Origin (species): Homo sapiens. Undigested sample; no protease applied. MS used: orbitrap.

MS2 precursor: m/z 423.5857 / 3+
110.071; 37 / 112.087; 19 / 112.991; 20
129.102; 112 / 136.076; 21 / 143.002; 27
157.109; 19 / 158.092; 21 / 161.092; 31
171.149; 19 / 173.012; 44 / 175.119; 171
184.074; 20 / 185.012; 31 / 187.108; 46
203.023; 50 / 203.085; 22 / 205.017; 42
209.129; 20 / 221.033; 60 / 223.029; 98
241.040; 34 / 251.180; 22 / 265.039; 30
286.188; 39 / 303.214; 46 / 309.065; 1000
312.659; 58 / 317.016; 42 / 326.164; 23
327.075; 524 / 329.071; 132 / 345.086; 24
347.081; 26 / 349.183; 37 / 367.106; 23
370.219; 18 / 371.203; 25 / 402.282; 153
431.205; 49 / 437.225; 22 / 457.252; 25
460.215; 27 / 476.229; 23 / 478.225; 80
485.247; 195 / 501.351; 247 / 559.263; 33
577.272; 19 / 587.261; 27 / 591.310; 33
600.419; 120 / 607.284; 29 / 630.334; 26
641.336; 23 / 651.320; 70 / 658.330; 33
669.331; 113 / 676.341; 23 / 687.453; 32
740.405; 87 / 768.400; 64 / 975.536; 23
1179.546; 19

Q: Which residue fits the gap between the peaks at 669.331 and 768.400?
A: Observed difference: 99.069. Matching residue: valine (V). Residue mass: 99.068.

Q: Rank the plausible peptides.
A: DVRNPSVVVKR (prob. 99%)

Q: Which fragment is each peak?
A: Imm-R-NH3 112.09; y1-H2O 157.11; y1-NH3 158.09; y1 175.12; a2 187.11; y4^2+ 251.18; y2-NH3 286.19; y2 303.21; b6-H2O^2+ 326.16; internal VRN 370.22; b3 371.20; y3 402.28; a4 457.25; b4 485.25; y4 501.35; y5 600.42; a6 641.34; b6-H2O 651.32; b6 669.33; y6 687.45; a7 740.41; b7 768.40